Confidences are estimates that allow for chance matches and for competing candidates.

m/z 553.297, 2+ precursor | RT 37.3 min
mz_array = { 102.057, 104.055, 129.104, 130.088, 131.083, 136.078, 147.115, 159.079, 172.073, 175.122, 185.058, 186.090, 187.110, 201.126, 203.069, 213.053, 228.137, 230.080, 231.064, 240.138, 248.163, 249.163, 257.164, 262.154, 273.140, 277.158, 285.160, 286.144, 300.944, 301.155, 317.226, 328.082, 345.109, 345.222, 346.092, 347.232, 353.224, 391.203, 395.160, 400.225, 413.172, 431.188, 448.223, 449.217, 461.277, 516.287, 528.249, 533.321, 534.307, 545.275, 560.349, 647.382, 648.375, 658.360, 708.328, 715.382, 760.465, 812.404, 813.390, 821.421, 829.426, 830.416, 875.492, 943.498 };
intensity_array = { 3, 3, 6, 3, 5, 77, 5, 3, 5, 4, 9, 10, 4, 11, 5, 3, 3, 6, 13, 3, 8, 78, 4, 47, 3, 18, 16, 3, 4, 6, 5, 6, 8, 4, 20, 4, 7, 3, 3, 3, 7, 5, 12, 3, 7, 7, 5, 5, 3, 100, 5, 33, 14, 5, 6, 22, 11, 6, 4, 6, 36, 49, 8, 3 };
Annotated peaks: 175.122 is y_1 +R; 262.154 is y_2 +S; 545.275 is y_5 +PAD; 273.140 is y_5++; 715.382 is y_7 +GI; 829.426 is y_8 +N; 277.158 is b_2 +YL; 391.203 is b_3 +N; 448.223 is b_4 +G; 658.360 is b_6 +IP; 528.249 is y_5-NH3; 812.404 is y_8-NH3; 249.163 is a_2; 172.073 is internal NG; 185.058 is internal DS-H2O; 203.069 is internal DS; 228.137 is internal LN; 285.160 is internal LNG; 136.078 is imm Y
Match: YLNGIPADSR
Confidence: 0.90
Lower-ranked matches: none found
Chemical formula: C48H76N14O16
Theoretical neutral mass: 1104.5564 Da
Backbone bonds with an ion: 7 of 9
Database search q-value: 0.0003
Stretches of unproven order: Y1-L2, A7-D8

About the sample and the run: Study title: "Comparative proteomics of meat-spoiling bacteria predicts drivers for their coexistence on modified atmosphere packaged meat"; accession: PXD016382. Experimental condition: material: bacterial cells; medium: meat simulation medium; time: exponential growth phase. Proteins were cut into peptides with trypsin. Recorded with HCD fragmentation (instrument: Q Exactive HF-X).